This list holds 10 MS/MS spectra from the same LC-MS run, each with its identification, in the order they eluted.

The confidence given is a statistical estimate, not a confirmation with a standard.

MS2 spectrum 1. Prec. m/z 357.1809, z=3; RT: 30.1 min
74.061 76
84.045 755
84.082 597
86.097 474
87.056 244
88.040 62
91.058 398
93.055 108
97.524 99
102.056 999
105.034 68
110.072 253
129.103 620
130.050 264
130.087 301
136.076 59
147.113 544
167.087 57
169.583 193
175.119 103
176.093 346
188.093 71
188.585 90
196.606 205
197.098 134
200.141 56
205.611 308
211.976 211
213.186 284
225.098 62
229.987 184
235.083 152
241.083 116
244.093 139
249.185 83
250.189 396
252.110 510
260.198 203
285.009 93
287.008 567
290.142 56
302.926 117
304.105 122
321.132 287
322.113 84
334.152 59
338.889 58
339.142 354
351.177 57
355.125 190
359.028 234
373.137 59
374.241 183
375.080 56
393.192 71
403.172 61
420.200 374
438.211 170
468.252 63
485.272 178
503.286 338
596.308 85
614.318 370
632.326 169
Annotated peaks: 74.061 (y1^2+), 84.045 (immonium E-18), 84.082 (immonium K-17), 86.097 (immonium L/I), 87.056 (a1), 102.056 (immonium E), 110.072 (immonium H), 129.103 (y1-18), 130.087 (y1-17), 147.113 (y1), 235.083 (b2-17), 252.110 (b2), 260.198 (y2), 321.132 (b3-18), 322.113 (b3-17), 339.142 (b3), 351.177 (precursor-18^3+), 355.125 (int. EEN-18), 373.137 (int. EEN), 374.241 (y3), 420.200 (b4-18), 438.211 (b4), 485.272 (y4-18), 503.286 (y4), 614.318 (y5-18), 632.326 (y5)
ID: NHSVEENLK [very strong]
Elemental formula: C44H72N14O17; Monoisotopic mass: 1068.5200 Da; Bond coverage: 7 of 8; Order taken from the database: N1-H2

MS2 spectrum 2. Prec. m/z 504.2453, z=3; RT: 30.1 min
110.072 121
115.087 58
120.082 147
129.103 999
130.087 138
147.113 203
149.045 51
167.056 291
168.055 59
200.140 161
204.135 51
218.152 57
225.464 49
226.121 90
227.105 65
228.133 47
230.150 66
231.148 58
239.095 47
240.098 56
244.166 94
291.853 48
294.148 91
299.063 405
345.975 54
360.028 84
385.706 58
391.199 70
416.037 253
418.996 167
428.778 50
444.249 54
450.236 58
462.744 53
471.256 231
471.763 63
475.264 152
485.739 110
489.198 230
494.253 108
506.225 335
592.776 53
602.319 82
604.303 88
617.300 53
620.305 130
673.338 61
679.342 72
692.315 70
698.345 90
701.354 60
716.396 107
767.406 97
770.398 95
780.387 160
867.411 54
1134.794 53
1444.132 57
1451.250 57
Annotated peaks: 120.082 (immonium F), 129.103 (y1-18), 130.087 (y1-17), 147.113 (y1), 230.150 (y2-64), 294.148 (y2), 391.199 (b3), 489.198 (b4-17), 494.253 (y8-18^2+), 506.225 (b4), 679.342 (y5), 716.396 (y6-64), 780.387 (y6)
ID: KFDDPQTQKEM[+15.9949]K [very strong]
Elemental formula: C64H103N17O23S; Monoisotopic mass: 1509.7133 Da; Bond coverage: 6 of 11; Order taken from the database: K1-D3, P5-Q6, Q8-E10

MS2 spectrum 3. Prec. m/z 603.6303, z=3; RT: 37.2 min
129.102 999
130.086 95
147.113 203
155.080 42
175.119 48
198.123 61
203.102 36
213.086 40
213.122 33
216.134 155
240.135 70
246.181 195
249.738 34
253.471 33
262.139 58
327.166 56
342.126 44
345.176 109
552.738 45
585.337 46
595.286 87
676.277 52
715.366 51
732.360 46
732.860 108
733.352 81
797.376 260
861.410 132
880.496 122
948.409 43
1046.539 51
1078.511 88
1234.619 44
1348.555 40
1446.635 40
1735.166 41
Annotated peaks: 129.102 (y1-18), 130.086 (y1-17), 147.113 (y1), 198.123 (b2-18), 216.134 (b2), 246.181 (y2), 327.166 (b3-18), 345.176 (b3), 732.860 (y13^2+), 797.376 (y14^2+), 1046.539 (y9), 1234.619 (y11)
ID: SKETESTGKEEEVEVK [strong]
Elemental formula: C74H125N19O33; Monoisotopic mass: 1807.8687 Da; Bond coverage: 6 of 15; Order taken from the database: S1-K2, T4-E5, S6-T7, G8-E14

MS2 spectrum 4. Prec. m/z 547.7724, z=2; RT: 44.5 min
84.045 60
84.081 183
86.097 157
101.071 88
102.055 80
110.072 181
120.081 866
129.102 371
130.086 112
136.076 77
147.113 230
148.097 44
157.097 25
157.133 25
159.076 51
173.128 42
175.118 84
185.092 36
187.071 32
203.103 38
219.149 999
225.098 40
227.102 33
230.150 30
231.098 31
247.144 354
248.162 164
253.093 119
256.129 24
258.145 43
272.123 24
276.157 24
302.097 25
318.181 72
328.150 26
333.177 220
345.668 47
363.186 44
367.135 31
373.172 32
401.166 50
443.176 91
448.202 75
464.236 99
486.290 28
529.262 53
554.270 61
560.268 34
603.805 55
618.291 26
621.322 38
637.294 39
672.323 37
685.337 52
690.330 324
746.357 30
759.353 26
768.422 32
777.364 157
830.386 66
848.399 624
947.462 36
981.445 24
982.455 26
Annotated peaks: 84.045 (immonium E-18), 84.081 (immonium K-17), 102.055 (immonium E), 120.081 (immonium F), 129.102 (y1-18), 130.086 (y1-17), 147.113 (y1), 157.097 (int. SP-28), 159.076 (int. AS), 185.092 (int. SP), 203.103 (int. ET-28), 219.149 (a2), 227.102 (int. PE), 230.150 (y2-18), 231.098 (int. ET), 247.144 (b2), 248.162 (y2), 256.129 (int. ASP), 258.145 (int. VAS), 318.181 (b3), 328.150 (int. PET), 345.668 (y6^2+), 363.186 (y3), 443.176 (int. PETD), 464.236 (y4), 672.323 (y6-18), 690.330 (y6), 759.353 (y7-18), 777.364 (y7), 830.386 (y8-18), 848.399 (y8), 947.462 (y9)
ID: FVASPETDTK [very strong]
Elemental formula: C48H75N11O18; Monoisotopic mass: 1093.5292 Da; Bond coverage: 8 of 9; Order taken from the database: P5-E6

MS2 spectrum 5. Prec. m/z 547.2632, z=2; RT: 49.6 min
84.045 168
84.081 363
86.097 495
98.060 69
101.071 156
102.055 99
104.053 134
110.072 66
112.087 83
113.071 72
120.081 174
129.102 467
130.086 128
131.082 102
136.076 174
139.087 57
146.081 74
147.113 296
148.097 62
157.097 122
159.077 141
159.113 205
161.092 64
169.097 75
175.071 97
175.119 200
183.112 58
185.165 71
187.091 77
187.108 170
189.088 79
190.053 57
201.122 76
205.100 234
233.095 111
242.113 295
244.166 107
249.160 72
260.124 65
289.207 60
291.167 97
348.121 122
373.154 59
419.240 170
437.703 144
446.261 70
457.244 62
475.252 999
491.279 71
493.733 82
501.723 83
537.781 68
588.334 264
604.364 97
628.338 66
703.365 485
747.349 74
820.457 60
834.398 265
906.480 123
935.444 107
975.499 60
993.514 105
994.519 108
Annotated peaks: 84.081 (immonium K-17), 86.097 (immonium L/I), 104.053 (immonium M), 129.102 (y1-18), 130.086 (y1-17), 131.082 (a2), 147.113 (y1), 159.077 (b2), 161.092 (int. ST-28), 175.071 (int. SS), 187.108 (y2-17), 189.088 (int. ST), 205.100 (int. TM-28), 233.095 (int. TM), 242.113 (b3-18), 260.124 (b3), 291.167 (y3), 348.121 (int. TMD), 373.154 (b4-18), 457.244 (y5-18), 475.252 (y5), 588.334 (y6), 703.365 (y7), 834.398 (y8), 935.444 (y9)
ID: ASTMDIPSSGK [very strong]
Elemental formula: C44H76N12O18S; Monoisotopic mass: 1092.5121 Da; Bond coverage: 7 of 10; Order taken from the database: A1-S2, P7-S8, S9-G10

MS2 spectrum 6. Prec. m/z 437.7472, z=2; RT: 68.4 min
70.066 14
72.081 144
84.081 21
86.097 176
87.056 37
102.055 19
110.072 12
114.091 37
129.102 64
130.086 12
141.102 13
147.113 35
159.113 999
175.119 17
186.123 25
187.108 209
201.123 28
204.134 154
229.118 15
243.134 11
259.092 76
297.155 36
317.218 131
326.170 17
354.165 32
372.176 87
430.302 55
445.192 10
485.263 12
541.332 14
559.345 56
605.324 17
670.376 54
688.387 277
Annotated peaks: 72.081 (immonium V), 84.081 (immonium K-17), 86.097 (immonium L/I), 102.055 (immonium E), 129.102 (y1-18), 130.086 (y1-17), 147.113 (y1), 159.113 (a2), 187.108 (b2), 201.123 (int. VE-28), 229.118 (int. VE), 243.134 (int. LE), 541.332 (y5-18), 559.345 (y5), 670.376 (y6-18), 688.387 (y6)
ID: SVEVALEK [strong]
Elemental formula: C38H67N9O14; Monoisotopic mass: 873.4807 Da; Bond coverage: 3 of 7; Order taken from the database: S1-V2, V4-E7

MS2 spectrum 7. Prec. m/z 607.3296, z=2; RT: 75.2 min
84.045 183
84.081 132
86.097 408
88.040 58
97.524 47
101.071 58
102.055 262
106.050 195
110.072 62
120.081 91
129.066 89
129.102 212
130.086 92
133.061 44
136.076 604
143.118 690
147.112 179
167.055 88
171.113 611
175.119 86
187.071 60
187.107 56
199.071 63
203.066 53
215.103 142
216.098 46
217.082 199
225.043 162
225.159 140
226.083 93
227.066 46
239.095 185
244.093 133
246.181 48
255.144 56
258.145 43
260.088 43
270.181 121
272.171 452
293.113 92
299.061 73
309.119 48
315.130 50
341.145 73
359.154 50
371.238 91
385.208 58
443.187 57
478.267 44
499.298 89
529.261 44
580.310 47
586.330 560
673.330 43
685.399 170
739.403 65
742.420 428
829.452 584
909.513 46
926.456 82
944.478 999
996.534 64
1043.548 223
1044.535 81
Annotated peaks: 84.045 (immonium Q-17), 86.097 (immonium L/I), 88.040 (immonium D), 101.071 (immonium Q), 143.118 (a2), 171.113 (b2), 175.119 (y1), 187.107 (int. VS), 203.066 (int. DS), 215.103 (int. VD), 216.098 (int. SQ), 255.144 (y2-17), 260.088 (int. DSG), 270.181 (b3), 272.171 (y2), 359.154 (int. VDSG), 371.238 (y3), 385.208 (b4), 499.298 (y4), 529.261 (b6), 586.330 (y5), 685.399 (y6), 742.420 (y7), 829.452 (y8), 944.478 (y9), 1043.548 (y10)
ID: GLVDSGVSQVPR [very strong]
Elemental formula: C51H88N16O18; Monoisotopic mass: 1212.6463 Da; Bond coverage: 10 of 11; Order taken from the database: G1-L2

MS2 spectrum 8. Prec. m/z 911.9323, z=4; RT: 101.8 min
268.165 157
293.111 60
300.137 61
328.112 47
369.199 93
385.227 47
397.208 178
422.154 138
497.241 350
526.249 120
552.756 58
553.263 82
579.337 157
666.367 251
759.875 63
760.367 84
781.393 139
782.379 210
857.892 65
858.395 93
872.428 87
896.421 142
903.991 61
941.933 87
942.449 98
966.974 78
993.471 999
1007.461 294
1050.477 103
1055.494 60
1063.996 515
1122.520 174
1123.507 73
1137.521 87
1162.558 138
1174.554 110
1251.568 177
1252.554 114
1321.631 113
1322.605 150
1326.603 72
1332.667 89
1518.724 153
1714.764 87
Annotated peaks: 268.165 (int. PVA), 293.111 (b2), 300.137 (int. PAM), 328.112 (int. PDD), 369.199 (y3), 397.208 (int. PVAE), 422.154 (b3), 497.241 (y9^2+), 526.249 (int. PVAEE), 552.756 (y10-18^2+), 579.337 (y5), 666.367 (y6), 759.875 (y14^2+), 781.393 (y7), 857.892 (b15^2+), 858.395 (b15^2+ isotope), 896.421 (y8), 941.933 (b17^2+), 993.471 (y9), 1007.461 (b18^2+), 1055.494 (b19-17^2+), 1063.996 (b19^2+), 1122.520 (y10), 1251.568 (y11), 1322.605 (y12), 1326.603 (b24^2+), 1518.724 (y14), 1714.764 (b15)
ID: YEEMNKPSAPLTSHEPAMIPVAEEPDDSPIHGR [strong]
Elemental formula: C157H242N42O54S2; Monoisotopic mass: 3643.6923 Da; Bond coverage: 15 of 32; Order taken from the database: Y1-E2, M4-E15, P16-A17, P20-V21, P29-I30, H31-R33

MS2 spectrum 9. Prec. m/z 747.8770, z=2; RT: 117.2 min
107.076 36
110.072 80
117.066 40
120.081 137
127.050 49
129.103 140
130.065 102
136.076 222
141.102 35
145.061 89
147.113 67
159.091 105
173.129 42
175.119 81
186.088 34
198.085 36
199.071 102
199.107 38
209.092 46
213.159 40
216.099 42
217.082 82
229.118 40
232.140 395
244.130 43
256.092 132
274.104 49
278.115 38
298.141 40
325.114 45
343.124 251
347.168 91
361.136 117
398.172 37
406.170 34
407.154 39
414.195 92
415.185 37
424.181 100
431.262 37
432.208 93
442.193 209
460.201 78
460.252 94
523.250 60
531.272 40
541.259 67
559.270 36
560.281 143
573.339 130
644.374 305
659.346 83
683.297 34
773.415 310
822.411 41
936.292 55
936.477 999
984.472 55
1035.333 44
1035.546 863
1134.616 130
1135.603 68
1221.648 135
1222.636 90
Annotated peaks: 117.066 (a2), 127.050 (b2-18), 136.076 (immonium Y), 145.061 (b2), 175.119 (y1), 199.071 (int. SE-18), 217.082 (int. SE), 229.118 (int. LD), 232.140 (y2), 256.092 (b3-18), 274.104 (b3), 343.124 (b4-18), 347.168 (y3), 361.136 (b4), 432.208 (a5), 442.193 (b5-18), 460.201 (b5), 460.252 (y4), 541.259 (b6-18), 559.270 (b6), 573.339 (y5), 644.374 (y6), 773.415 (y7), 936.477 (y8), 1035.546 (y9), 1134.616 (y10), 1221.648 (y11)
ID: GSESVVYEAILDGR [very strong]
Elemental formula: C64H103N17O24; Monoisotopic mass: 1493.7362 Da; Bond coverage: 12 of 13; Order taken from the database: G1-S2

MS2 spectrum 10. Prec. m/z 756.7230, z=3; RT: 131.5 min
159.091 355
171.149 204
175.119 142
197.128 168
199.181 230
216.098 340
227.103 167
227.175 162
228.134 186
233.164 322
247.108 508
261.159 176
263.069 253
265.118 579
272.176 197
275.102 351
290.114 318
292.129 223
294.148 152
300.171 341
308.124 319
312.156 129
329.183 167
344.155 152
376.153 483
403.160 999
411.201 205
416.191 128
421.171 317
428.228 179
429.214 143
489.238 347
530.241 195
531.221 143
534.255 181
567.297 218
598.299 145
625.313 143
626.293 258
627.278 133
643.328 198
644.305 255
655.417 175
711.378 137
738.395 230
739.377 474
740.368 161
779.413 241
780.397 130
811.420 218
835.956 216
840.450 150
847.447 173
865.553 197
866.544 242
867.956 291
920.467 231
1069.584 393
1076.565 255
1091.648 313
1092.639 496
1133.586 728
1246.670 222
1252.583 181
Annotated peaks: 265.118 (a2), 275.102 (b2-18), 294.148 (y2), 376.153 (int. IDM[+15.9949]), 403.160 (b3-18), 421.171 (b3), 489.238 (int. IIDM[+15.9949]), 534.255 (b4), 567.297 (y10^2+), 835.956 (y15-64^2+), 867.956 (y15^2+), 1069.584 (y10-64), 1076.565 (y9), 1133.586 (y10), 1246.670 (y11)
ID: EYQIIDM[+15.9949]LIGPTLKDEVM[+15.9949]K [strong]
Elemental formula: C100H166N22O33S2; Monoisotopic mass: 2267.1429 Da; Bond coverage: 6 of 18; Order taken from the database: E1-Q3, I5-L8, P11-V17, M18-K19

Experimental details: Sample from Arabidopsis thaliana. Sample details: material: seedlings; time: 8 days growth, 6 h biotin labelling; medium: liquid medium; extract: streptavidin-purified biotinylated proteins, on-bead trypsin digest. The proteins underwent trypsin digestion. The mass spectrometer used for acquisition was Q Exactive Plus.